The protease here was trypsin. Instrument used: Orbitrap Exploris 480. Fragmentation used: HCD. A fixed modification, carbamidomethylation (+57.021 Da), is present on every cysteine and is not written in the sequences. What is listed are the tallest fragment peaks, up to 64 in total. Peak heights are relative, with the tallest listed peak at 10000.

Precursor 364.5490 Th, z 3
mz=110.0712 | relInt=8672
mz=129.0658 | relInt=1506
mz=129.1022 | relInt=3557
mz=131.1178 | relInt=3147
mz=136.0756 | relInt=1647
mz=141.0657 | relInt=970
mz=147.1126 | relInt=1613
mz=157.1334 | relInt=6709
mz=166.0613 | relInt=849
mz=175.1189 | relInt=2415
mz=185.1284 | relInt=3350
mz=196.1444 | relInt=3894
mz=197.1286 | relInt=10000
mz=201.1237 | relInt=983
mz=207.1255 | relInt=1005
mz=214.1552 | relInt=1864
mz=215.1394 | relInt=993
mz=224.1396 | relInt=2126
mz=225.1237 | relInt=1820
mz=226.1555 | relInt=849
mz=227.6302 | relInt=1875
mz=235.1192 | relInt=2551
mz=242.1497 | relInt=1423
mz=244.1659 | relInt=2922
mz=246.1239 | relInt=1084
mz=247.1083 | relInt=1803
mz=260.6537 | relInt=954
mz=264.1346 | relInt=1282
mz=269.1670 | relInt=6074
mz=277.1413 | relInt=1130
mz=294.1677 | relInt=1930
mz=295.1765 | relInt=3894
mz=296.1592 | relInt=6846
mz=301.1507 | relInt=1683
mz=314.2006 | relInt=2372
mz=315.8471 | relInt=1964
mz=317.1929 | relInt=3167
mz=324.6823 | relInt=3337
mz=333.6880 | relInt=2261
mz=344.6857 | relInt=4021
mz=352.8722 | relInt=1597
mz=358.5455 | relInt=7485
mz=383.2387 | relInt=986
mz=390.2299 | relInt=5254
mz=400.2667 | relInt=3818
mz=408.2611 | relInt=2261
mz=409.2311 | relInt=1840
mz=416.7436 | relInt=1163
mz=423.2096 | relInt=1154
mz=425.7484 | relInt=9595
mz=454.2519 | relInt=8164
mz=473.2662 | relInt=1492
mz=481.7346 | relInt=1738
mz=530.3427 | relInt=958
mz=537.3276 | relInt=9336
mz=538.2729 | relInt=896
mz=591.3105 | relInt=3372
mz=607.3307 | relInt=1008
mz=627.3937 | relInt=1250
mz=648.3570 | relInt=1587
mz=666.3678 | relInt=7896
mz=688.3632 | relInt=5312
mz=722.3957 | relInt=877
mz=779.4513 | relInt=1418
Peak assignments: 147.1126 y1 +K; 244.1659 y2 +P; 400.2667 y3 +R; 537.3276 y4 +H; 269.1670 y4^2; 666.3678 y5 +E; 333.6880 y5^2; 779.4513 y6 +L; 390.2299 y6^2; 425.7484 y7^2 +A; 242.1497 b2 +QL; 473.2662 b8^2; 129.1022 y1-H2O; 226.1555 y2-H2O; 383.2387 y3-NH3; 260.6537 y4-NH3^2; 648.3570 y5-H2O; 324.6823 y5-H2O^2; 416.7436 y7-H2O^2; 224.1396 b2-H2O; 225.1237 b2-NH3; 295.1765 b3-H2O; 296.1592 b3-NH3; 408.2611 b4-H2O; 214.1552 a2; 358.5455 prec-H2O^3; 157.1334 internal LA-CO; 185.1284 internal LA; 294.1677 internal HR; 423.2096 internal EHR; 110.0712 imm. H
Proposed peptides: {"QLALEHRPK": "99%"}
Modified residues: none | Calculated mass: 1090.6247 Da | Precursor error: +0.4 ppm | Backbone bonds with an ion: 7 of 8 | Order taken from the database: Q1-L2